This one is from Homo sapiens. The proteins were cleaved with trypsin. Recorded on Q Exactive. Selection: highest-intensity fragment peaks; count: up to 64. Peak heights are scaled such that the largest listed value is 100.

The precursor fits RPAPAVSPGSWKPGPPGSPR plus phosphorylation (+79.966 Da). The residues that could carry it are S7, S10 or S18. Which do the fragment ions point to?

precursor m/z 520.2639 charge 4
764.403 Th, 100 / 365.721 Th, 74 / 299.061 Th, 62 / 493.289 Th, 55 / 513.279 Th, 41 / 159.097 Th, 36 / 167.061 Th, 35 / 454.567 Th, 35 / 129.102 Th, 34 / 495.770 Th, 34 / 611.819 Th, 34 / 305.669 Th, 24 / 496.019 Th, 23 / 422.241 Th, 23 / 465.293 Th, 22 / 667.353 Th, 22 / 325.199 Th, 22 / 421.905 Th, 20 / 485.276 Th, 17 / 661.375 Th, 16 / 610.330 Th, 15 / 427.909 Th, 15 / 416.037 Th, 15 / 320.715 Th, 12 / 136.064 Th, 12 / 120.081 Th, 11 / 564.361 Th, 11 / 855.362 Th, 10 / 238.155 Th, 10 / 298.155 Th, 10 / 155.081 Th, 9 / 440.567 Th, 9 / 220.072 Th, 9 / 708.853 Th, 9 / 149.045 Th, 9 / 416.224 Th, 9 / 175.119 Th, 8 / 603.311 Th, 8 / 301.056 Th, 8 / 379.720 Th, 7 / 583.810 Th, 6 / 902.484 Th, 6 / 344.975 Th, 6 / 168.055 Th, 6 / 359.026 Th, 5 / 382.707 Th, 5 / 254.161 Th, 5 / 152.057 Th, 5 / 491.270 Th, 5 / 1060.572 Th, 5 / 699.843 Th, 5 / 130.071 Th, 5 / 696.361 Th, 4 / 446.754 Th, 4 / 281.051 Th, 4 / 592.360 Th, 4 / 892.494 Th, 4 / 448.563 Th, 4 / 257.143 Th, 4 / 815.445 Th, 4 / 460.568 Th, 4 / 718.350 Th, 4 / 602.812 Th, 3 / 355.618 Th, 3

Modification at S7 explains y13+++ at 440.567 and y12++ at 611.819; modification at S10 does not. S7 accounts for y5 at 513.279, y12++ at 611.819 and y8 at 764.403, which S18 cannot do. Site = S7; peptide = RPAPAVS[+79.9663]PGSWKPGPPGSPR.

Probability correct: 99%
Ion assignments:
PG internal	155.081
y1	175.119
b2	254.161
y5++	257.143
y6++	305.669
b3	325.199
b8-H3PO4++	379.720
y8++	382.707
y4	416.224
y13+++	440.567
y9++	446.754
a5	465.293
b5	493.289
precursor-H3PO4++++	495.770
precursor-H3PO4++++ isotope	496.019
y5	513.279
a6	564.361
b6	592.360
y12-H2O++	602.812
y12-NH3++	603.311
y6	610.330
y12++	611.819
b7-H3PO4	661.375
y7	667.353
y8	764.403
b9-H3PO4	815.445
y9	892.494
b10-H3PO4	902.484
y10-H2O	1060.572